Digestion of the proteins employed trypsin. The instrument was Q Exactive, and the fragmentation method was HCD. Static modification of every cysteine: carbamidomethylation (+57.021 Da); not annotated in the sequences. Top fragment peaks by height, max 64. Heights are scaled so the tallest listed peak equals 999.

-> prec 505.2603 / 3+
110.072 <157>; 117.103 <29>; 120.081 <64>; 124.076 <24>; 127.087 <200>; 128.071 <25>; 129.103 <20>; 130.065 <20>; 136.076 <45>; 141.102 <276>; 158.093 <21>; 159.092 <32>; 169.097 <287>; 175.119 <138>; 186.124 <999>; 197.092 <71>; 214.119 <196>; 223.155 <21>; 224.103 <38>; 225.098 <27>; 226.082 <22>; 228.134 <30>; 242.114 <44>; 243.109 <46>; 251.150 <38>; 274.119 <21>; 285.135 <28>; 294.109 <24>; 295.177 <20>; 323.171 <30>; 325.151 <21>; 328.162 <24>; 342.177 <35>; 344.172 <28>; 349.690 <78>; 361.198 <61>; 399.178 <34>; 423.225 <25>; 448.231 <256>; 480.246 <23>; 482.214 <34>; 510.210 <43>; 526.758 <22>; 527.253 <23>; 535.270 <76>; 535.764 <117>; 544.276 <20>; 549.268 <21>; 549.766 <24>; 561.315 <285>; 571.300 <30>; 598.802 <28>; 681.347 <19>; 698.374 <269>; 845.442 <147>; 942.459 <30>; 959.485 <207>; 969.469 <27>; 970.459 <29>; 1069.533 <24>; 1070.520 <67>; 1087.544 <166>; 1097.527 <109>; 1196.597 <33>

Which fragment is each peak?
  175.119 y1 +R
  361.198 y2 +W
  448.231 y3 +S
  561.315 y4 +L
  698.374 y5 +H
  349.690 y5(2+)
  845.442 y6 +F
  423.225 y6(2+)
  959.485 y7 +N
  480.246 y7(2+)
  1087.544 y8 +Q
  544.276 y8(2+)
  214.119 b2 +NV
  328.162 b3 +N
  158.093 y1-17
  344.172 y2-17
  681.347 y5-17
  942.459 y7-17
  1069.533 y8-18
  1070.520 y8-17
  535.270 y8-18(2+)
  535.764 y8-17(2+)
  197.092 b2-17
  186.124 a2
  223.155 internal HL-28
  228.134 internal VQ
  243.109 internal QN
  251.150 internal HL
  274.119 internal SW
  285.135 internal FH
  342.177 internal NVQ
  399.178 internal NFH
  110.072 H immonium
  120.081 F immonium
  159.092 W immonium

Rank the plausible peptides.
NVNVQNFHLSWR
Estimated probability: 99%
Lower-ranked matches: nothing close

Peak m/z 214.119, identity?
The peak at m/z 214.119 comes from b2, that is, the first 2 residues (NV), charge 1+.

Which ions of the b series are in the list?
b2 and b3.

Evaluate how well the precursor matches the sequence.
A theoretical m/z of 505.2601 puts the error at +0.3 ppm.